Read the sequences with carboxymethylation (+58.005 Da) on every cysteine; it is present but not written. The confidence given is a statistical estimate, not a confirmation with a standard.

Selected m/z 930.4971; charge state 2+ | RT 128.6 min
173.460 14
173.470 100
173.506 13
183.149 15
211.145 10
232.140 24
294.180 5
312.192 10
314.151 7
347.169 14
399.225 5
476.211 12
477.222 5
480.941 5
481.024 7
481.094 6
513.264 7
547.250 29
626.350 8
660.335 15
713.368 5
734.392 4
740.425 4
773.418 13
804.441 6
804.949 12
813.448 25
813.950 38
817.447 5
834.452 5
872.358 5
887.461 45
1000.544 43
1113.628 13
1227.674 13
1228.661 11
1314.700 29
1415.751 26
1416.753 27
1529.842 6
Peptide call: FSPLTSNLINLLAEN[Deamidated]GR
Match confidence: 0.99
PTMs: deamidation on N15
Elemental formula: C82H134N22O27
Theoretical neutral mass: 1858.9789 Da
Precursor mass error: +0.4 ppm
Explained intensity: 68%
Backbone bonds with an ion: 13 of 16
Order not shown by the fragments: F1-S2, P3-L4, G16-R17
Assignments:
* 232.140 = y(2)+
* 347.169 = y(3)+
* 476.211 = y(4)+
* 547.250 = y(5)+
* 660.335 = y(6)+
* 773.418 = y(7)+
* 887.461 = y(8)+
* 1000.544 = y(9)+
* 1113.628 = y(10)+
* 1227.674 = y(11)+
* 1314.700 = y(12)+
* 1415.751 = y(13)+
* 813.448 = y(15)++
* 804.441 = y(15)-H2O++
* 314.151 = b(3)-H2O+
* 183.149 = int. PL-CO
* 211.145 = int. PL
* 294.180 = int. PLT-H2O
* 312.192 = int. PLT
* 399.225 = int. SPLT
* 513.264 = int. PLTSN
* 626.350 = int. PLTSNL
* 813.950 = y(15)++ 13C
* 1416.753 = y(13)+ 13C

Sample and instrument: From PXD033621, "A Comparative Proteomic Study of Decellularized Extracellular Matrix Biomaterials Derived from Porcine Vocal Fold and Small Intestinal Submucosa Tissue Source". The sample originates from Sus scrofa. For digestion, trypsin was used. Note that the instrument was Orbitrap Fusion.